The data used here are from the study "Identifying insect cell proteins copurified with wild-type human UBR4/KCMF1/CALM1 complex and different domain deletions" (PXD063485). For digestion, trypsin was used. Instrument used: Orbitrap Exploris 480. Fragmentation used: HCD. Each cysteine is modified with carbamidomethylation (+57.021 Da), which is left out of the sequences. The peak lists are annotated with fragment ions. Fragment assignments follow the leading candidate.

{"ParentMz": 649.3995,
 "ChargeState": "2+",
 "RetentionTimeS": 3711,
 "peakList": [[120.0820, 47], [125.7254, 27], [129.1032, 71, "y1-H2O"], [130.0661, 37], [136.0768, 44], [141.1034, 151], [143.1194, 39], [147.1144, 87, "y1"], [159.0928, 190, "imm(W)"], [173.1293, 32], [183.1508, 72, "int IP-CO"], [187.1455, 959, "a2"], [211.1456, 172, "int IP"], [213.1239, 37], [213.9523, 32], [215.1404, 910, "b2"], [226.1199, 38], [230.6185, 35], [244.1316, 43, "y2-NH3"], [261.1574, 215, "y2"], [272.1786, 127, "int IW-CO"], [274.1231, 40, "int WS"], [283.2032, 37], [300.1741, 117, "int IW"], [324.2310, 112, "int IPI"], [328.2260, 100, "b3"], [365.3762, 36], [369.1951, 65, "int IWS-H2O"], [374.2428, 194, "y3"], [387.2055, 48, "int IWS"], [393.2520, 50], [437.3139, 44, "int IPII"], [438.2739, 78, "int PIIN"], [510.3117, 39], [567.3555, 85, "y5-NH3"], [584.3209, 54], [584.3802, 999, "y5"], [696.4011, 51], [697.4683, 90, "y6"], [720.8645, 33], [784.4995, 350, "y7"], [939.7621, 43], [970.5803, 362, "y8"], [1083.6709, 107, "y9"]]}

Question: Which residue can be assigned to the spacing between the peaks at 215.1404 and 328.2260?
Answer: The difference is 113.0856, which corresponds to leucine or isoleucine (L/I), residue mass 113.0841.

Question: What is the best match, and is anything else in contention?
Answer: TLIWSIPIINK
Certainty: 0.99
Not ruled out: n/a

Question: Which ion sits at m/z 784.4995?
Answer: m/z 784.4995: y7, the last 7 residues (SIPIINK), charge 1+.

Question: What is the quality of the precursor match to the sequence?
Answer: That is an error of +3.0 ppm, since the calculated m/z is 649.3976.